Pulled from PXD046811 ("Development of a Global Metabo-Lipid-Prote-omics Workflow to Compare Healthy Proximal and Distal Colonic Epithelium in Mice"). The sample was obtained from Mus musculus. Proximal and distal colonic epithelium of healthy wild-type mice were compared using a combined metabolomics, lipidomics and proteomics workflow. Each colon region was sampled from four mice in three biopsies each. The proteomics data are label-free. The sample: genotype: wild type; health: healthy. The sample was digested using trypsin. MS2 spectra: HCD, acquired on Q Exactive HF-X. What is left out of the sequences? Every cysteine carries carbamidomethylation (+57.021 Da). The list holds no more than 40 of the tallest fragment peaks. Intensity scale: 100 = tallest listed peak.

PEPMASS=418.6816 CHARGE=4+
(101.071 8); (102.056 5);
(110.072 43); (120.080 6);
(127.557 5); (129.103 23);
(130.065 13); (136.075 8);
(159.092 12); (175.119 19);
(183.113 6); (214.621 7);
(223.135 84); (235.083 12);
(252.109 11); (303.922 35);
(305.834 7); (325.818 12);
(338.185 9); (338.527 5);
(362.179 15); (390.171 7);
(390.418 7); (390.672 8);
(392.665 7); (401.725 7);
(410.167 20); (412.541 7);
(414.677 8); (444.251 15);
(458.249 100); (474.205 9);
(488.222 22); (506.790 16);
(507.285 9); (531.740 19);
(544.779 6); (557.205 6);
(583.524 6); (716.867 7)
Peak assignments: 110.072 imm. H | 136.075 imm. Y | 159.092 imm. W | 175.119 y1 | 214.621 y3-NH3(2+) | 223.135 y3(2+) | 235.083 b2-NH3 | 252.109 b2 | 325.818 y7(3+) | 362.179 y5(2+) | 390.171 y12(4+) | 474.205 y11(3+) | 488.222 y7(2+) | 531.740 y8(2+)
Hits:
* NHDGWSHDYDNRR (99%)
Modified residues: none; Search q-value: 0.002; Organism: Mus musculus; Observed mass: 1670.697 Da